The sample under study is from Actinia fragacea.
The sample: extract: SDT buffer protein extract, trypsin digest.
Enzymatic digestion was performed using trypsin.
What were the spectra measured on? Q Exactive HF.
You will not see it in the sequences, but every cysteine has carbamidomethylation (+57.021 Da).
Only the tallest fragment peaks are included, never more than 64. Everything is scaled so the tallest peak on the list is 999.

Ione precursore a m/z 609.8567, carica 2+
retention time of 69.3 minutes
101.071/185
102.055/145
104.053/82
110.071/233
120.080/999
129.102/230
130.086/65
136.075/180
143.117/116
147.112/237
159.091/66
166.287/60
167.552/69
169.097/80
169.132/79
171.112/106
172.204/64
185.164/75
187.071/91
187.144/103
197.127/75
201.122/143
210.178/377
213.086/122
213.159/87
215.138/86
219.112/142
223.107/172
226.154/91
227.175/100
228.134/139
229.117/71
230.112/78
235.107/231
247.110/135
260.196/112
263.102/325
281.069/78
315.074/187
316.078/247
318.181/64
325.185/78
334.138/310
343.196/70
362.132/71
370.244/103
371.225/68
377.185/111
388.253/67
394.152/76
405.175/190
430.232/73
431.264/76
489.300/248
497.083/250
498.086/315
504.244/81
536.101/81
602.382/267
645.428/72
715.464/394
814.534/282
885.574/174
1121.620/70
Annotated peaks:
mz,ion
120.080,immonium F
715.464,y6+
334.138,b3+
814.534,y7+
602.382,y5+
489.300,y4+
147.112,y1+
129.102,y1-H2O+
405.175,b4+
101.071,immonium Q
885.574,y8+
260.196,y2+
370.244,y3-H2O+
187.071,b2+
504.244,b5+
325.185,internal LTQ-H2O
431.264,internal FAVL
343.196,internal LTQ
371.225,y3-NH3+
388.253,y3+
130.086,y1-NH3+
318.181,internal FAV
Proposed peptide: ADFAVLLTQLK (almost certain, 99%)
Modified residues: none
Formula: C57H95N13O16
Mass error: -2.6 ppm
Backbone bonds with an ion: 9 of 10
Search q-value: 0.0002
Protein: Dipeptidyl peptidase 2-like (LOC116302681, A0A6P8ILP8)
Position in protein: 127-137
Measured neutral mass: 1217.699 Da
Order taken from the database: A1-D2